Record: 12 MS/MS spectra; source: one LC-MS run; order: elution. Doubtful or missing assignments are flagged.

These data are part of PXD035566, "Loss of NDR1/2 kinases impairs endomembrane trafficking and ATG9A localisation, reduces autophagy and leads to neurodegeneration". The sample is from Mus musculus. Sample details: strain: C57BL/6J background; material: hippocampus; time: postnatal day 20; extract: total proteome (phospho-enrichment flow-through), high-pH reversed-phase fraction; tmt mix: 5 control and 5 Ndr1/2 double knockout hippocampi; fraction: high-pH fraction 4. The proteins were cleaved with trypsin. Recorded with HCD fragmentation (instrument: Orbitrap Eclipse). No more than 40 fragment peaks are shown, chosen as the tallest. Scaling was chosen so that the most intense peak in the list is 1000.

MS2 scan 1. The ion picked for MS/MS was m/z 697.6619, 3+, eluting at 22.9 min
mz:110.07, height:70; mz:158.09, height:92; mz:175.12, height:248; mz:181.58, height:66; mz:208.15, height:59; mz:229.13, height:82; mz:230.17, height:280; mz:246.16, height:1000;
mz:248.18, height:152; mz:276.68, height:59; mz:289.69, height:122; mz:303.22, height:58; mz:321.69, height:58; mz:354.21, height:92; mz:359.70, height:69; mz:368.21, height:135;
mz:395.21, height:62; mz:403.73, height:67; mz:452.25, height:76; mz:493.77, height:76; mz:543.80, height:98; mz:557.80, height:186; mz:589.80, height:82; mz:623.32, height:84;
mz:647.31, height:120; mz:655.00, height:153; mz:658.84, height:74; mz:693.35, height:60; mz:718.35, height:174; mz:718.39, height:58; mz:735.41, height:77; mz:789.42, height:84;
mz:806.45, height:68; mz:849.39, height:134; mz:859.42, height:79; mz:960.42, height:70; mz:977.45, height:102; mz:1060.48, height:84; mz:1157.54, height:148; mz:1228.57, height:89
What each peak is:
  175.12 y1
  246.16 y2
  647.31 y6
  718.35 y7
  849.39 y8
  977.45 y9
  158.09 y1-NH3
  229.13 y2-NH3
  960.42 y9-NH3
  1060.48 y10-CH4SO
  1157.54 y11-CH4SO
  1228.57 y12-CH4SO
  735.41 b4-CH4SO
  806.45 b5-CH4SO
  110.07 imm. H
  230.17 cleaved tag
Candidates, best first:
#1 [+229.1629]-M[+15.9949]RHEAPM[+15.9949]QMASAQDAR [90%]
Calculated monoisotopic mass: 2089.9659 Da; Error: -0.9 ppm; Matched intensity: 57%; Protein: Ras-related protein Rab-3C (Rab3c, P62823); Position in protein: 1-16

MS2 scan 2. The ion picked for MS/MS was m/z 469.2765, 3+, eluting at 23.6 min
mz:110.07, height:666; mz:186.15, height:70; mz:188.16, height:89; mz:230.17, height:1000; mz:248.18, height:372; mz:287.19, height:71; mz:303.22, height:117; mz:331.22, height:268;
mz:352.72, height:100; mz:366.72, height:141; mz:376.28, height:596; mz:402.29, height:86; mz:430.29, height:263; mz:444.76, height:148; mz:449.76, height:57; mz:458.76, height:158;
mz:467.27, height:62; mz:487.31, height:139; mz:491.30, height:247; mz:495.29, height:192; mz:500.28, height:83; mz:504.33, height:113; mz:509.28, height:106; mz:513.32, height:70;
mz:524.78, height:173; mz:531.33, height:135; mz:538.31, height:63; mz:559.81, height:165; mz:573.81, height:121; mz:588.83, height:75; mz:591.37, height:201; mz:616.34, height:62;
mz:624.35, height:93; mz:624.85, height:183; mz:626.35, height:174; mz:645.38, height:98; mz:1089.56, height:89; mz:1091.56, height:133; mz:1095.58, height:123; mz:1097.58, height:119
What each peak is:
  376.28 y1
  491.30 y2
  538.31 y7^2
  331.22 b1
  430.29 b2
  531.33 b3
  645.38 b4
  513.32 b3-H2O
  449.76 b6-NH3^2
  303.22 a1
  402.29 a2
  230.17 cleaved tag
Candidates, best first:
#1 [+229.1629]-TVTNNRDK[+229.1629] [99%]
Calculated monoisotopic mass: 1404.8091 Da; Error: -1.0 ppm; Matched intensity: 42%; Protein: Alpha-mannosidase 2C1 (Man2c1, Q91W89); Position in protein: 441-448

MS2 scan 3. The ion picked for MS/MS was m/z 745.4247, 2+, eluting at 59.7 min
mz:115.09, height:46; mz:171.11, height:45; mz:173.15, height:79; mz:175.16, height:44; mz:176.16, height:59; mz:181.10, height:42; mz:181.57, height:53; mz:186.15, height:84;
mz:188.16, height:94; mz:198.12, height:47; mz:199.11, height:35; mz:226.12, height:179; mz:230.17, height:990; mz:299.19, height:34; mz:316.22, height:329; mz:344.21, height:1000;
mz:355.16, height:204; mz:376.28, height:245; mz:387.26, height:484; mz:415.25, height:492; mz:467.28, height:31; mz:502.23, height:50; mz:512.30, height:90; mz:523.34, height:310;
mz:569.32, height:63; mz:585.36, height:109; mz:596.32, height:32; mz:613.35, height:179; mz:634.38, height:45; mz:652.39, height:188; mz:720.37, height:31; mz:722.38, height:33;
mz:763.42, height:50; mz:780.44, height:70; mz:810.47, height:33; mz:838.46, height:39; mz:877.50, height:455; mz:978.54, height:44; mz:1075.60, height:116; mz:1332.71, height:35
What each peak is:
  376.28 y1
  523.34 y2
  652.39 y3
  780.44 y4
  877.50 y5
  978.54 y6
  1075.60 y7
  344.21 b1
  415.25 b2
  512.30 b3
  613.35 b4
  838.46 b6
  634.38 y3-H2O
  763.42 y4-NH3
  596.32 b4-NH3
  316.22 a1
  387.26 a2
  585.36 a4
  810.47 a6
  171.11 int PT-CO
  181.10 int PT-H2O
  198.12 int PQ-CO
  199.11 int PT
  226.12 int PQ
  355.16 int PQE
  502.23 int PQEF
  230.17 cleaved tag
Candidates, best first:
#1 [+229.1629]-NAPTPQEFK[+229.1629] [99%]
Calculated monoisotopic mass: 1488.8342 Da; Error: +0.4 ppm; Matched intensity: 90%; Protein: Neural cell adhesion molecule 1 (Ncam1, P13595); Position in protein: 122-130

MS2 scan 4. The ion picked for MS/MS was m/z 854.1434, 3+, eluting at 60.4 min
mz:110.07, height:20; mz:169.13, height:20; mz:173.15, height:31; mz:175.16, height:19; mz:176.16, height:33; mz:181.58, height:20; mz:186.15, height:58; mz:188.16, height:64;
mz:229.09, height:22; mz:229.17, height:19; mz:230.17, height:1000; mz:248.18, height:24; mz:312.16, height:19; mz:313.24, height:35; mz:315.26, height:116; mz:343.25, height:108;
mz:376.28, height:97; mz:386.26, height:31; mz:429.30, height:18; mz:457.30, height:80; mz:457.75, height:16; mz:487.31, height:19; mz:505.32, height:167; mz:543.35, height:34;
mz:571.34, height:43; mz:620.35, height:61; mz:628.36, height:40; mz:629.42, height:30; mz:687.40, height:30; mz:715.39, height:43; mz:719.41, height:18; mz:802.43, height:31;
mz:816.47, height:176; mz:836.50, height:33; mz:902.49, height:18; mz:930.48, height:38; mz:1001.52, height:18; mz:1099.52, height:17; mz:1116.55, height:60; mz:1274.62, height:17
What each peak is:
  376.28 y1
  505.32 y2
  620.35 y3
  719.41 y4
  816.47 y5
  343.25 b1
  457.30 b2
  571.34 b3
  628.36 b4
  715.39 b5
  802.43 b6
  930.48 b7
  1001.52 b8
  1116.55 b9
  1274.62 b11
  487.31 y2-H2O
  1099.52 b9-NH3
  315.26 a1
  429.30 a2
  543.35 a3
  687.40 a5
  902.49 a7
  229.09 int NN
  312.16 int PVD
  629.42 int GTLK[+229.1629]
  230.17 cleaved tag
Candidates, best first:
#1 [+229.1629]-INNGSSQADGTLK[+229.1629]PVDEK[+229.1629] [99%]
Calculated monoisotopic mass: 2559.4113 Da; Error: -1.1 ppm; Matched intensity: 85%; Protein: Calcium-activated potassium channel subunit alpha-1 (Kcnma1, Q08460); Position in protein: 131-148

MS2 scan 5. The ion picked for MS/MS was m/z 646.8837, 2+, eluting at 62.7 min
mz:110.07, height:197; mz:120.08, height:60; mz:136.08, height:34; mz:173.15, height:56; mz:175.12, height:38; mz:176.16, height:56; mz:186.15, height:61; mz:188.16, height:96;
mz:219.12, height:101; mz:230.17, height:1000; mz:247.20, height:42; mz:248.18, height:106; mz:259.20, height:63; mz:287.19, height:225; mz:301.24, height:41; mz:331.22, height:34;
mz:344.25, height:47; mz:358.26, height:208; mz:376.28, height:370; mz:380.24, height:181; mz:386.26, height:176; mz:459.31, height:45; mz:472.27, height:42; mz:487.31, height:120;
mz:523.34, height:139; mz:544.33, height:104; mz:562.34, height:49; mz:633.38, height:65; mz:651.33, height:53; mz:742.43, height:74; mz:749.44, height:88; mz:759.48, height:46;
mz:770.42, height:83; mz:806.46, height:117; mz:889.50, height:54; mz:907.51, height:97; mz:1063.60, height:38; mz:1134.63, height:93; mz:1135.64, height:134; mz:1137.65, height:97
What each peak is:
  376.28 y1
  523.34 y2
  749.44 y4
  806.46 y5
  907.51 y6
  287.19 b1
  386.26 b2
  487.31 b3
  544.33 b4
  770.42 b6
  889.50 y6-H2O
  259.20 a1
  358.26 a2
  459.31 a3
  742.43 a6
  120.08 imm. F
  230.17 cleaved tag
Candidates, best first:
#1 [+229.1629]-GVTGPEFK[+229.1629] [99%]
Calculated monoisotopic mass: 1291.7542 Da; Error: -1.0 ppm; Matched intensity: 64%; Protein: Kinesin-like protein KIF21B (Kif21b, Q9QXL1); Position in protein: 135-142

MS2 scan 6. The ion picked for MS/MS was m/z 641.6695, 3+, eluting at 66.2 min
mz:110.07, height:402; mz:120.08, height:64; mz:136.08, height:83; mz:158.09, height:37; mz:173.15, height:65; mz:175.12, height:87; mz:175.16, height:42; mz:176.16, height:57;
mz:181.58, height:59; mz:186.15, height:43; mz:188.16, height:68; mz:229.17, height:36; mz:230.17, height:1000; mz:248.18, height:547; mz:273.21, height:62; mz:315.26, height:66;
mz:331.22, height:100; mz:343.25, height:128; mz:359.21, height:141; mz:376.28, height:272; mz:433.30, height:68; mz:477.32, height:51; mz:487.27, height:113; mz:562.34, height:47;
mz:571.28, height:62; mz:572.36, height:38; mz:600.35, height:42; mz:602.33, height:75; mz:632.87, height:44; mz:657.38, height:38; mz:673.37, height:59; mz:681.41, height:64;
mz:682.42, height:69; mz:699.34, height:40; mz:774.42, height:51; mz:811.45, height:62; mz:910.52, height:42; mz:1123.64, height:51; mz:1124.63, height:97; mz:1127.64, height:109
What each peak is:
  175.12 y1
  343.25 b1
  811.45 b6
  910.52 b7
  158.09 y1-NH3
  571.28 y5-CH4SO
  699.34 y6-CH4SO
  315.26 a1
  110.07 imm. H
  230.17 cleaved tag
Candidates, best first:
#1 [+229.1629]-LPGQEGVHIQPM[+15.9949]SER [75%]
#2 [+229.1629]-EAAVSHAGSMHRERR [10%]
More than one peptide fits the precursor and some of the fragments.

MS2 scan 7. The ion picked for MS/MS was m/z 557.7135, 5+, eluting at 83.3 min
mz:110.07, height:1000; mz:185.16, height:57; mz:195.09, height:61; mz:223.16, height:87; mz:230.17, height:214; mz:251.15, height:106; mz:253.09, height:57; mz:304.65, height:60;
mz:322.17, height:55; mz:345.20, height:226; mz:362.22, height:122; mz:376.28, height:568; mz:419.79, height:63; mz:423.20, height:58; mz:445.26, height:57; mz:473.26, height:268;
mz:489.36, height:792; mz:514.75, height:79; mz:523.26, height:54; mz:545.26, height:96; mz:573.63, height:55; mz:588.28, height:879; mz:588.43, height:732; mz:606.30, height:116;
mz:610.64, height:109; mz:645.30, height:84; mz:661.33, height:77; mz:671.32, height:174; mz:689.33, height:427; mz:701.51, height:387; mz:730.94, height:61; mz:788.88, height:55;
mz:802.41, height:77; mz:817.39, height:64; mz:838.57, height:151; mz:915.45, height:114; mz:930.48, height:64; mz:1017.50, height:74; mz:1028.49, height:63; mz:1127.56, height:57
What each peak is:
  376.28 y1
  489.36 y2
  588.43 y3
  701.51 y4
  838.57 y5
  419.79 y5^2
  730.94 y11^2
  345.20 b1
  473.26 b2
  588.28 b3
  689.33 b4
  802.41 b5
  1017.50 b7
  606.30 b9^2
  788.88 b12^2
  817.39 b13^2
  545.26 b13^3
  671.32 b4-H2O
  915.45 b15-H2O^2
  445.26 a2
  661.33 a4
  195.09 int HG
  223.16 int IH-CO
  251.15 int IH
  253.09 int HD
  423.20 int GIHD
  110.07 imm. H
  230.17 cleaved tag
Candidates, best first:
#1 [+229.1629]-DQDTLSQHGIHDGLTVHLVIK[+229.1629] [99%]
Calculated monoisotopic mass: 2783.5336 Da; Error: -0.9 ppm; Matched intensity: 89%; Protein: Ubiquilin-1 (Ubqln1, Q8R317); Position in protein: 78-98

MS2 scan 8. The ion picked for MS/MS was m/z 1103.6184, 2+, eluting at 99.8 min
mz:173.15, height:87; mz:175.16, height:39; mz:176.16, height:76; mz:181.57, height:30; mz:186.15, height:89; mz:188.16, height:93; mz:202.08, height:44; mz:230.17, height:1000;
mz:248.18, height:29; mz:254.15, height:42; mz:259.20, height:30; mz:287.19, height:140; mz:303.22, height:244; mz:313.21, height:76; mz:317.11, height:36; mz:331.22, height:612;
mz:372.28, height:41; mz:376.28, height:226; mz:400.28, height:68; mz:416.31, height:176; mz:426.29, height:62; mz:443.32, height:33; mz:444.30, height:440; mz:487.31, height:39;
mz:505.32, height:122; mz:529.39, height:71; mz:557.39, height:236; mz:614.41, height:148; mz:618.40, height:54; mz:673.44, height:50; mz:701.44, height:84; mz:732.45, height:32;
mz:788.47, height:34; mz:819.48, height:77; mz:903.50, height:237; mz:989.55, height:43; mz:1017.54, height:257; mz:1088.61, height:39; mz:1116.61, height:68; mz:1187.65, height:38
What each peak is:
  376.28 y1
  505.32 y2
  618.40 y3
  732.45 y4
  819.48 y5
  331.22 b1
  444.30 b2
  557.39 b3
  614.41 b4
  701.44 b5
  788.47 b6
  903.50 b7
  1017.54 b8
  1116.61 b9
  1187.65 b10
  487.31 y2-H2O
  426.29 b2-H2O
  303.22 a1
  416.31 a2
  529.39 a3
  673.44 a5
  989.55 a8
  1088.61 a9
  202.08 int SN
  317.11 int SDN
  230.17 cleaved tag
Candidates, best first:
#1 [+229.1629]-TLLGSSDNVATVSNIEK[+229.1629] [99%]
Calculated monoisotopic mass: 2205.2258 Da; Error: -1.6 ppm; Matched intensity: 84%; Protein: Soluble lamin-associated protein of 75 kDa (Fam169a, Q5XG69); Position in protein: 519-535

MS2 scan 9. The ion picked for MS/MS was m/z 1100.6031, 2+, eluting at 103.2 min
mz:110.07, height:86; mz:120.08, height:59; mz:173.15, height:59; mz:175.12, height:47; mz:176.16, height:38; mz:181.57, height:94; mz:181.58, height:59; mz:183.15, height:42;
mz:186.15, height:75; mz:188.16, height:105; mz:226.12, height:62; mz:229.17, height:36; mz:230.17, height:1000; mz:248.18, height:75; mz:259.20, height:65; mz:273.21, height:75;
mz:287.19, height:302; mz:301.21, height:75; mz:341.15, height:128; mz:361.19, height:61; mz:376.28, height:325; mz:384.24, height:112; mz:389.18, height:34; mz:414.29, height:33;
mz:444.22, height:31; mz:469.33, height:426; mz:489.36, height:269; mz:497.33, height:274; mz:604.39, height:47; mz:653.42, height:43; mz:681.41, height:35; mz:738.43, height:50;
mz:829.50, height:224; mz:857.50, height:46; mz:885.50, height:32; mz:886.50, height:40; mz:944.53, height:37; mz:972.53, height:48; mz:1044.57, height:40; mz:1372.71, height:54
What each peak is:
  376.28 y1
  489.36 y2
  604.39 y3
  829.50 y5
  287.19 b1
  384.24 b2
  497.33 b3
  681.41 b5
  738.43 b6
  885.50 b7
  972.53 b8
  259.20 a1
  469.33 a3
  653.42 a5
  857.50 a7
  944.53 a8
  226.12 int PQ
  341.15 int DPQ
  389.18 int PSGF
  120.08 imm. F
  230.17 cleaved tag
Candidates, best first:
#1 [+229.1629]-GPLPSGFSAVNDPQDIK[+229.1629] [99%]
Calculated monoisotopic mass: 2199.1941 Da; Error: -1.1 ppm; Matched intensity: 76%; Protein: Multivesicular body subunit 12A (Mvb12a, Q78HU3); Position in protein: 78-94

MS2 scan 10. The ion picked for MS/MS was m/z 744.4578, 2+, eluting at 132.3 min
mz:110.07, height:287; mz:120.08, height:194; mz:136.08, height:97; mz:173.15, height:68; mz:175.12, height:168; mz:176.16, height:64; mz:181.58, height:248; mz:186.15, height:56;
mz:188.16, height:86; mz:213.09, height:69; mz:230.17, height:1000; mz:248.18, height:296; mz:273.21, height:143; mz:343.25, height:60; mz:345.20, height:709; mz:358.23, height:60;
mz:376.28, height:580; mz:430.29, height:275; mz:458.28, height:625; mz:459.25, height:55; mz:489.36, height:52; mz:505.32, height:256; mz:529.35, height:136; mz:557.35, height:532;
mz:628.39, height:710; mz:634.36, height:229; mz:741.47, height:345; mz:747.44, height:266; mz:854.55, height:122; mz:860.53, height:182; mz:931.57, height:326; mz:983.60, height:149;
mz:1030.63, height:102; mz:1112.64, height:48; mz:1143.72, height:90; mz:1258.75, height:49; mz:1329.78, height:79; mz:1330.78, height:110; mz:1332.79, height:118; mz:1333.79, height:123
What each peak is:
  376.28 y1
  505.32 y2
  634.36 y3
  747.44 y4
  860.53 y5
  931.57 y6
  1030.63 y7
  1143.72 y8
  345.20 b1
  458.28 b2
  557.35 b3
  628.39 b4
  741.47 b5
  854.55 b6
  983.60 b7
  1112.64 b8
  430.29 a2
  529.35 a3
  230.17 cleaved tag
Candidates, best first:
#1 [+229.1629]-DLVAILEEK[+229.1629] [99%]
Calculated monoisotopic mass: 1486.9012 Da; Error: -0.1 ppm; Matched intensity: 73%; Protein: Pleckstrin homology domain containing, family G (with RhoGef domain) member 1 (Plekhg1, A0A5F8MPP0); Position in protein: 1100-1108

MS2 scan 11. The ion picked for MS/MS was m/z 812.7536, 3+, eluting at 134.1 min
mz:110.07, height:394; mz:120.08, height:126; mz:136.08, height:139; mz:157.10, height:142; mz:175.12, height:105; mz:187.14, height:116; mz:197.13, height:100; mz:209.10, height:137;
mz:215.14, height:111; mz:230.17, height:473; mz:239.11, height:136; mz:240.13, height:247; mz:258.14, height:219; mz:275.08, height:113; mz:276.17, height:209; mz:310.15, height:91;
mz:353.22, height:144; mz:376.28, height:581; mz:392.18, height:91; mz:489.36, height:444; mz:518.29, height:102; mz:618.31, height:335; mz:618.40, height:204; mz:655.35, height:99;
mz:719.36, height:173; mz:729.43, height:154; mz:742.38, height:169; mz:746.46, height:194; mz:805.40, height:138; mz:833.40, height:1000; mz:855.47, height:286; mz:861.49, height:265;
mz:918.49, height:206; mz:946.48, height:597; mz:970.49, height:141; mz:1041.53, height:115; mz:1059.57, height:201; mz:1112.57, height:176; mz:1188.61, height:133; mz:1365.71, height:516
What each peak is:
  376.28 y1
  489.36 y2
  618.40 y3
  746.46 y4
  861.49 y5
  618.31 b3
  719.36 b4
  833.40 b5
  946.48 b6
  1059.57 b7
  1188.61 b8
  729.43 y4-NH3
  805.40 a5
  918.49 a6
  275.08 int C[+57.0215]N
  230.17 cleaved tag
Candidates, best first:
#1 [+229.1629]-SWDTNLIEC[+57.0215]NLDQELK[+229.1629] [99%]
Calculated monoisotopic mass: 2435.2408 Da; Error: -0.8 ppm; Matched intensity: 56%; Protein: Microtubule-associated protein 1B (Map1b, P14873); Position in protein: 65-80

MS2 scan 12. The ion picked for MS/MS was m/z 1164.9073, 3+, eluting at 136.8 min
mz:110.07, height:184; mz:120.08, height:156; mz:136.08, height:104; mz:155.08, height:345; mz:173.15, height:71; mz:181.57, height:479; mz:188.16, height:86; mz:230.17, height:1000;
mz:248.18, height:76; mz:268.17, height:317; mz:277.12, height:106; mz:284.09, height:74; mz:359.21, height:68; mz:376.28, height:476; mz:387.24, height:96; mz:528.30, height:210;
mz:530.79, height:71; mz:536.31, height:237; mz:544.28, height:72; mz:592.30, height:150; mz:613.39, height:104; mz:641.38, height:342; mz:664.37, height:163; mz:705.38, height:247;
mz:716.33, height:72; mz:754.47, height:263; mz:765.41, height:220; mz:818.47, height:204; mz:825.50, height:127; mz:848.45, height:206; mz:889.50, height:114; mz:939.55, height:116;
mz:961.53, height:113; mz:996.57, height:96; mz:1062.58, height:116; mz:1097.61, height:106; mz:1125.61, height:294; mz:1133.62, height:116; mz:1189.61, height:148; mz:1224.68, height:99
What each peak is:
  376.28 y1
  536.31 y2
  664.37 y3
  765.41 y4
  592.30 b3
  705.38 b4
  818.47 b5
  889.50 b6
  1189.61 b9
  848.45 y5-CH4SO
  961.53 y6-CH4SO
  1062.58 y7-CH4SO
  1133.62 y8-CH4SO
  528.30 b3-CH4SO
  641.38 b4-CH4SO
  754.47 b5-CH4SO
  825.50 b6-CH4SO
  939.55 b7-CH4SO
  996.57 b8-CH4SO
  1125.61 b9-CH4SO
  1224.68 b10-CH4SO
  268.17 int PGL
  544.28 int PGLFE
  120.08 imm. F
  136.08 imm. Y
  230.17 cleaved tag
Candidates, best first:
#1 [+229.1629]-M[+15.9949]NTLLANGEVPGLFEGDEYATLM[+15.9949]TQC[+57.0215]K[+229.1629] [90%]
Calculated monoisotopic mass: 3491.7028 Da; Error: -0.8 ppm; Matched intensity: 75%; Protein: Cytoplasmic dynein 1 heavy chain 1 (Dync1h1, Q9JHU4); Position in protein: 3006-3032